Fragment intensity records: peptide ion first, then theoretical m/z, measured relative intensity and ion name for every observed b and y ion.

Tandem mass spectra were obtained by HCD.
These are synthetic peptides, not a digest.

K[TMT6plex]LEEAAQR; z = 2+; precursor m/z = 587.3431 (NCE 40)
175.119   1000 "y1" / 303.178   80 "y2" / 365.221   100 "b4^2" / 374.215   40 "y3"
400.739   90 "b5^2" / 445.252   380 "y4" / 471.349   370 "b2" / 574.294   230 "y5"
600.392   430 "b3" / 703.337   120 "y6" / 729.434   550 "b4" / 800.472   320 "b5"
816.421   70 "y7" / 871.509   250 "b6"

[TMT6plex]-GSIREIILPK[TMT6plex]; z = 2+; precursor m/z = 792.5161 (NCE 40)
287.192   60 "b1" / 374.224   150 "b2" / 376.276   610 "y1" / 386.729   50 "b5^2"
443.271   30 "b6^2" / 473.328   1000 "y2" / 487.308   100 "b3" / 499.813   60 "b7^2"
549.366   30 "y7^2" / 556.355   50 "b8^2" / 586.413   170 "y3" / 643.409   130 "b4"
699.497   60 "y4" / 772.451   110 "b5" / 812.581   40 "y5" / 885.536   80 "b6"
941.623   50 "y6" / 998.620   160 "b7" / 1111.704   180 "b8" / 1208.756   50 "b9"

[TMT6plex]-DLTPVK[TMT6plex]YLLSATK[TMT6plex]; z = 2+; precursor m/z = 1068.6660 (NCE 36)
345.197   240 "b1" / 376.276   1000 "y1" / 458.281   210 "b2" / 477.323   120 "y2"
548.361   70 "y3" / 559.329   330 "b3" / 635.393   170 "y4" / 638.389   70 "b7^2"
694.931   60 "b8^2" / 748.477   100 "y5" / 755.450   90 "b5" / 789.505   280 "y10^2"
840.029   60 "y11^2" / 861.561   130 "y6" / 896.571   220 "y12^2" / 1024.624   190 "y7"
1112.708   130 "b6" / 1275.771   70 "b7" / 1381.882   100 "y8" / 1388.855   80 "b8"
1578.003   130 "y10"

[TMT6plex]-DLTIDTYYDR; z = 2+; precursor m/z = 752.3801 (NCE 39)
175.119   1000 "y1" / 290.146   60 "y2" / 345.197   650 "b1" / 453.209   60 "y3"
458.281   200 "b2" / 559.329   370 "b3" / 616.273   70 "y4" / 672.413   130 "b4"
717.320   640 "y5" / 787.440   590 "b5" / 832.347   80 "y6" / 888.488   190 "b6"
945.431   40 "y7" / 1046.479   70 "y8" / 1051.551   50 "b7" / 1159.563   180 "y9"
1329.641   70 "b9"

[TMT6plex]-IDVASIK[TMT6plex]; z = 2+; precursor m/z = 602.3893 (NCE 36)
343.254   290 "b1" / 376.276   450 "y1" / 458.281   1000 "b2" / 489.360   130 "y2"
557.350   310 "b3" / 576.392   370 "y3" / 628.387   290 "b4" / 647.429   430 "y4"
715.419   310 "b5" / 746.497   530 "y5" / 828.503   170 "b6" / 861.524   490 "y6"